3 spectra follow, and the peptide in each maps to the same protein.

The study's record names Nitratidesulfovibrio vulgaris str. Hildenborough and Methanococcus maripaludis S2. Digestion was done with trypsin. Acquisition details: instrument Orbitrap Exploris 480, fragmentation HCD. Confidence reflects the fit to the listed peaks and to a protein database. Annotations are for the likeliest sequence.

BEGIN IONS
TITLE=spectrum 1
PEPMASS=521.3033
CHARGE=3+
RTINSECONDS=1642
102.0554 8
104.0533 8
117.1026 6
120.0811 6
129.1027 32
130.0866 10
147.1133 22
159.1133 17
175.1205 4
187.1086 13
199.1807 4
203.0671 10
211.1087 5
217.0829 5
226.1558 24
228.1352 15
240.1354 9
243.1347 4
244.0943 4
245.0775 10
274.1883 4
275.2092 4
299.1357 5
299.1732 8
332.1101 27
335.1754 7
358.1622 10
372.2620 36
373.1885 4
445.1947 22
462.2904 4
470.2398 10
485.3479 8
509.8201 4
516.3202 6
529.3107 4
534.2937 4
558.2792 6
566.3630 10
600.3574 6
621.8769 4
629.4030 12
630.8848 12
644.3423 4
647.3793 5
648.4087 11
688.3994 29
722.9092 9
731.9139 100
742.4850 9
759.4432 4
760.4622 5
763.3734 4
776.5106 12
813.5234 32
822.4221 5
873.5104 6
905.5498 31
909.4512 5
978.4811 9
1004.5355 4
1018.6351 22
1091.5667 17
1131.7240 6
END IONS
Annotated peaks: 147.1133 (y1 +K) | 275.2092 (y2 +K) | 372.2620 (y3 +P) | 485.3479 (y4 +L) | 648.4087 (y5 +Y) | 776.5106 (y6 +K) | 905.5498 (y7 +E) | 1018.6351 (y8 +I) | 509.8201 (y8^2) | 1131.7240 (y9 +L) | 566.3630 (y9^2) | 630.8848 (y10^2 +E) | 688.3994 (y11^2 +D) | 731.9139 (y12^2 +S) | 187.1086 (b2 +VS) | 644.3423 (b11^2) | 129.1027 (y1-H2O) | 130.0866 (y1-NH3) | 621.8769 (y10-H2O^2) | 722.9092 (y12-H2O^2) | 159.1133 (a2) | 203.0671 (int. SD) | 217.0829 (int. DE-CO) | 226.1558 (int. PK) | 243.1347 (int. EL) | 245.0775 (int. DE) | 332.1101 (int. SDE) | 358.1622 (int. DEL) | 445.1947 (int. SDEL) | 534.2937 (int. IEKY) | 102.0554 (immonium E)
Likeliest peptide: VSDELIEKYLPKK, 0.99

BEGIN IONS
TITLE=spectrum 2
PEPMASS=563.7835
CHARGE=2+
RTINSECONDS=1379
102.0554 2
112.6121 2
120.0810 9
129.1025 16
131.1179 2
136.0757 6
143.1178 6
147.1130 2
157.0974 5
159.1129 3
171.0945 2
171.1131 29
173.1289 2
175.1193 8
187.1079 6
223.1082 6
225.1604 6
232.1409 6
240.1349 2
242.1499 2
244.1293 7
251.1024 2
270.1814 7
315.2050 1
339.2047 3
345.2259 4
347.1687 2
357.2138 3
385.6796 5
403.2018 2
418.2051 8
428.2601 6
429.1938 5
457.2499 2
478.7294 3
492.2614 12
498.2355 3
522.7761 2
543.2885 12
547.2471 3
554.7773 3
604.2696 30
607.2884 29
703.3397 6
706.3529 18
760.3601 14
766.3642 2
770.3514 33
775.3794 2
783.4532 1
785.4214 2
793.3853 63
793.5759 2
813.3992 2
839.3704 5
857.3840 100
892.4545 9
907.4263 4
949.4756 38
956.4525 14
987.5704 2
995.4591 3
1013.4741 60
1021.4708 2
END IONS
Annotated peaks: 175.1193 (y1 +R) | 232.1409 (y2 +G) | 345.2259 (y3 +L) | 492.2614 (y4 +M[Oxidation]) | 607.2884 (y5 +D) | 770.3514 (y6 +Y) | 385.6796 (y6^2) | 857.3840 (y7 +S) | 429.1938 (y7^2) | 956.4525 (y8 +V) | 478.7294 (y8^2) | 1013.4741 (y9 +G) | 171.1131 (b2 +IG) | 270.1814 (b3 +V) | 357.2138 (b4 +S) | 428.2601 (y4-CH4SO) | 543.2885 (y5-CH4SO) | 706.3529 (y6-CH4SO) | 793.3853 (y7-CH4SO) | 839.3704 (y7-H2O) | 892.4545 (y8-CH4SO) | 949.4756 (y9-CH4SO) | 995.4591 (y9-H2O) | 498.2355 (y9-H2O^2) | 339.2047 (b4-H2O) | 143.1178 (a2) | 554.7773 (precursor-H2O^2) | 129.1025 (int. GV-CO) | 157.0974 (int. GV) | 159.1129 (int. VS-CO) | 187.1079 (int. VS) | 223.1082 (int. SY-CO) | 244.1293 (int. GVS) | 251.1024 (int. SY) | 136.0757 (immonium Y)
Likeliest peptide: IGVSYDM[Oxidation]LGR, 0.99
Probably co-isolated: IQKVTVNFGVGEAGDR (3+, m/z 563.97): 242.1499 (b2) | 347.1687 (y3) | 418.2051 (y4) | 547.2471 (y5) | 604.2696 (y6) | 703.3397 (y7) | 760.3601 (y8) | 907.4263 (y9) | 987.5704 (b9) | 1021.4708 (y10)

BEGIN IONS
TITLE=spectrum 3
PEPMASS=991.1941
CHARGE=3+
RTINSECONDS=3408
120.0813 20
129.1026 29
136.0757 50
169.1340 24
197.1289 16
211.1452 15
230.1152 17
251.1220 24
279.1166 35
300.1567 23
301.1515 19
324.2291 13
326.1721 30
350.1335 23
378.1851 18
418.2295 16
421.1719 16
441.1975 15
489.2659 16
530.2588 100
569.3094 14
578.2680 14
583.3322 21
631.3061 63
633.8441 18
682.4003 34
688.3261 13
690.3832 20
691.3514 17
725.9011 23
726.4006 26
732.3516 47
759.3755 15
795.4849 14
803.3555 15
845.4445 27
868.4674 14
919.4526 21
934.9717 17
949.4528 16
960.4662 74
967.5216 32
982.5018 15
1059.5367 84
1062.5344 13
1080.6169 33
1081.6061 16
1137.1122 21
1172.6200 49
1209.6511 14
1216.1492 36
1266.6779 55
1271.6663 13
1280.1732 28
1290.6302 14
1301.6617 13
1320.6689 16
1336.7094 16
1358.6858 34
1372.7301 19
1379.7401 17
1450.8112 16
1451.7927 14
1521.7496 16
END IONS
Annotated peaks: 530.2588 (y5) | 631.3061 (y6 +T) | 732.3516 (y7 +T) | 845.4445 (y8 +I) | 960.4662 (y9 +D) | 1059.5367 (y10 +V) | 1172.6200 (y11 +I) | 1301.6617 (y12 +E) | 1358.6858 (y13 +G) | 1521.7496 (y14 +Y) | 583.3322 (b6) | 682.4003 (b7 +V) | 795.4849 (b8 +I) | 967.5216 (b10 +DG) | 1080.6169 (b11 +I) | 1209.6511 (b12 +E) | 1266.6779 (b13 +G) | 1450.8112 (b15 +IA) | 129.1026 (y1-H2O) | 301.1515 (y3-H2O) | 211.1452 (int. PL) | 300.1567 (int. GIE) | 350.1335 (int. YGE) | 421.1719 (int. AYGE) | 136.0757 (immonium Y)
Likeliest peptide: IAGPLMVIDGIEGIAYGEIVDITTPNGDK, 0.90

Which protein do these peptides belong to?
A-type ATP synthase subunit B (atpB, Q6LYE6, Methanococcus maripaludis).

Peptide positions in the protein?
IAGPLMVIDGIEGIAYGEIVDITTPNGDK (16-44), IGVSYDMLGR (84-93), VSDELIEKYLPKK (450-462).

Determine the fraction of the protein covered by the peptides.
52 of 462 residues (11%).